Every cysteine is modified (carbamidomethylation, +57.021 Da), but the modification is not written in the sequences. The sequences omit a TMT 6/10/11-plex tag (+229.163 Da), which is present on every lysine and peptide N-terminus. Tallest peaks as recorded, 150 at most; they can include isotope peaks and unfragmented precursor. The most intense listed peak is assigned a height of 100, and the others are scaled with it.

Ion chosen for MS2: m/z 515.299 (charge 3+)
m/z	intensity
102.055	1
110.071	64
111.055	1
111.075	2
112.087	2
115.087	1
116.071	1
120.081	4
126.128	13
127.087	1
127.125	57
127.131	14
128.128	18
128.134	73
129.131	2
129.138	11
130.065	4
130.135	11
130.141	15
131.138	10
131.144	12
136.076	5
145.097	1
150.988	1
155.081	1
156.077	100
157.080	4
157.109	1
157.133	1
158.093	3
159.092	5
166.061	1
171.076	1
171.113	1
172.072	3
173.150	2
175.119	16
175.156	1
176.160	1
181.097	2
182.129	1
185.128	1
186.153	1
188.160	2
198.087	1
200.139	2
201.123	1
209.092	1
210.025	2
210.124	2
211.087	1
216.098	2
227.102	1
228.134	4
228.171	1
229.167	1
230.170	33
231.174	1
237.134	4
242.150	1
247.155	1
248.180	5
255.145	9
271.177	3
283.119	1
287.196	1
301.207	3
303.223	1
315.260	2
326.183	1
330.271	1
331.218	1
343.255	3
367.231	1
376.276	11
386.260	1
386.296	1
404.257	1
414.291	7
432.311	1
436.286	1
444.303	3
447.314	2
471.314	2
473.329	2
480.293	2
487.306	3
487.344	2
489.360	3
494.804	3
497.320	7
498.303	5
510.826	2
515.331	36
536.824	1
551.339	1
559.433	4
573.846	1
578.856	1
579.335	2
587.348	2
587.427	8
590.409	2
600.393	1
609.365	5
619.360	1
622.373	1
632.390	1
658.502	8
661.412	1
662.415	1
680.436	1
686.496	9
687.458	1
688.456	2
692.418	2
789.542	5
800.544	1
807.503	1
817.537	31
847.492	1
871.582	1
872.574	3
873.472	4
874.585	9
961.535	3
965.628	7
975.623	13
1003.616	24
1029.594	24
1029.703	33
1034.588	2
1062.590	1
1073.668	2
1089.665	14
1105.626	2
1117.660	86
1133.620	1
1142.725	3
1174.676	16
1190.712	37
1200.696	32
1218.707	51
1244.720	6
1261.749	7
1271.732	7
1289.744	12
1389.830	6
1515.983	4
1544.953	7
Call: KVMWNTAVH (99%)
Mods: only the fixed ones
Elemental formula: C65[13C]8H116N16[15N]2O16S
Source protein: Glutathione reductase, mitochondrial (GSR, P00390)
Organism: Homo sapiens
Termini: one end was not made by the enzyme
Fragment annotation: 110.071 -> H immonium | 111.075 -> H immonium M+1 | 126.128 -> reporter ion | 127.125 -> reporter ion | 127.131 -> reporter ion | 128.128 -> reporter ion | 128.134 -> reporter ion | 129.131 -> reporter ion | 129.138 -> reporter ion | 130.135 -> reporter ion | 130.141 -> reporter ion | 131.138 -> reporter ion | 131.144 -> reporter ion | 156.077 -> y1+ | 157.080 -> y1+ M+1 | 159.092 -> W immonium | 171.113 -> int(AV) | 198.087 -> int(NT-H2O) | 216.098 -> int(NT) | 230.170 -> cleaved tag | 231.174 -> cleaved tag M+1 | 237.134 -> y2-H2O+ | 255.145 -> y2+ | 326.183 -> y3+ | 559.433 -> a1+ | 587.427 -> b1+ | 658.502 -> a2+ | 686.496 -> b2+ | 789.542 -> a3+ | 817.537 -> b3+ | 975.623 -> a4+ | 1003.616 -> b4+ | 1089.665 -> a5+ | 1117.660 -> b5+ | 1190.712 -> a6+ | 1200.696 -> b6-H2O+ | 1218.707 -> b6+ | 1261.749 -> a7+ | 1271.732 -> b7-H2O+ | 1289.744 -> b7+

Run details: The sample analysed here came from Homo sapiens. Sample conditions: material: esophageal biopsy; multiplexed: Barrett's esophagus, paired adjacent normal and non-Barrett's control biopsies. The proteins had been digested by trypsin. MS instrument: Q Exactive HF-X. Fragment m/z values are singly charged equivalents where a charge could be assigned, and as recorded otherwise.